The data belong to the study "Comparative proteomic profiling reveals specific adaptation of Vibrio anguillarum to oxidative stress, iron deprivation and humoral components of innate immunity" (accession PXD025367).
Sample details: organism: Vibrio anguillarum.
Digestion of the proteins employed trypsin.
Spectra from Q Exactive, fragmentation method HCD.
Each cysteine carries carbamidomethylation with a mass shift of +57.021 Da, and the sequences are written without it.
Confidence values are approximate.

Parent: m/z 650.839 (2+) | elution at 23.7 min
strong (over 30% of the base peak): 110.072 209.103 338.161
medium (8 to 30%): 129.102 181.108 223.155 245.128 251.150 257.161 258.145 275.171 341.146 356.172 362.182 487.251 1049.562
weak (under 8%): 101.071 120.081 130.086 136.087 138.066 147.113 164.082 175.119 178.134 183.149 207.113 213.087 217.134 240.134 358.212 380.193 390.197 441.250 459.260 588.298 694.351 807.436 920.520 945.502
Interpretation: HAFPFLTPDQK
P(correct): 99%
Modified residues: none | Chemical formula: C62H89N15O16 | Calculated monoisotopic mass: 1299.6612 Da | Matched intensity: 76% | Bonds covered: 7 of 10 | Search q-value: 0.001 | Specificity: one end was not made by the enzyme
Fragment annotation: 110.072 (Imm-H), 209.103 (b2), 338.161 (b3-H2O), 181.108 (a2), 487.251 (y4), 258.145 (y2-NH3), 356.172 (b3), 275.171 (y2), 245.128 (int FP), 129.102 (y1-H2O), 257.161 (y2-H2O), 341.146 (int PDQ), 147.113 (y1), 945.502 (y8), 120.081 (Imm-F), 130.086 (y1-NH3), 217.134 (int FP-CO), 213.087 (int PD), 588.298 (y5), 358.212 (int PFL), 101.071 (Imm-Q), 459.260 (int PFLT), 390.197 (y3)